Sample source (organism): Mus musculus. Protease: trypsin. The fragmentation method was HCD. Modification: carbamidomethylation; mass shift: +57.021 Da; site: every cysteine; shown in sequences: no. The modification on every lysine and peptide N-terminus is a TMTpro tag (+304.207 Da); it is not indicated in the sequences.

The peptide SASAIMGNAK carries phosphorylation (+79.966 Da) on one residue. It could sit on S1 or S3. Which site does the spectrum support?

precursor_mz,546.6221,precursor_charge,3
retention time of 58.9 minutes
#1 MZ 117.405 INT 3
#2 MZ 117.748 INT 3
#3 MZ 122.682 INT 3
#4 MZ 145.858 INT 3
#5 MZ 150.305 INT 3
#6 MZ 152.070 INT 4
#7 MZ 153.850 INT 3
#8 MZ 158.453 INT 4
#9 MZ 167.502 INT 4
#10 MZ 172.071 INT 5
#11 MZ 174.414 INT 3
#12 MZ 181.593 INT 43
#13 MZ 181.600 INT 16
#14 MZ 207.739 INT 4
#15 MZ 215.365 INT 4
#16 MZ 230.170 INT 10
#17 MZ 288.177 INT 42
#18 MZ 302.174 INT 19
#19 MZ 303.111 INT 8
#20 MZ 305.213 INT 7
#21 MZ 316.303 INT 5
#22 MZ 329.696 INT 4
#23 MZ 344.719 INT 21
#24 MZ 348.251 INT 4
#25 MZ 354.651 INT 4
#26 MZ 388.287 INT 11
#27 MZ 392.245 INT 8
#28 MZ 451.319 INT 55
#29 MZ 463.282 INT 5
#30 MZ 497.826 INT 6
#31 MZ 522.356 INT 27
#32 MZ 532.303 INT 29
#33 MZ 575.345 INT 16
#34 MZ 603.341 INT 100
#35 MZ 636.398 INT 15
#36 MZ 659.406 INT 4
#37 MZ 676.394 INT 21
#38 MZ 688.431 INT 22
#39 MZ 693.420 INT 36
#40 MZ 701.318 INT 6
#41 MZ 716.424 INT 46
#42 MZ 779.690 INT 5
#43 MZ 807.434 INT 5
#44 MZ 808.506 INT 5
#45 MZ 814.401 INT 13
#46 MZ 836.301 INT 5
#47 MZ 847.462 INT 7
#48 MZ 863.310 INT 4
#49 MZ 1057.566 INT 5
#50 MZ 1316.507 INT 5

The site of modification is S3; the peptide is SAS(+79.97)AIMGNAK. Supporting ion data: b1 at 392.245 and b2 at 463.282. Fit: S3, not S1.

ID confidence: 0.99
Ion assignments: GN internal (172.071), MGN internal (303.111), intact tag (305.213), b1 (392.245), y1 (451.319), b2 (463.282), y2 (522.356), b3-H3PO4 (532.303), b4-H3PO4 (603.341), y3 (636.398), y4-NH3 (676.394), y4 (693.420), b4 (701.318), b5-H3PO4 (716.424), y5-NH3 (807.434), b5 (814.401), b6-H3PO4 (847.462)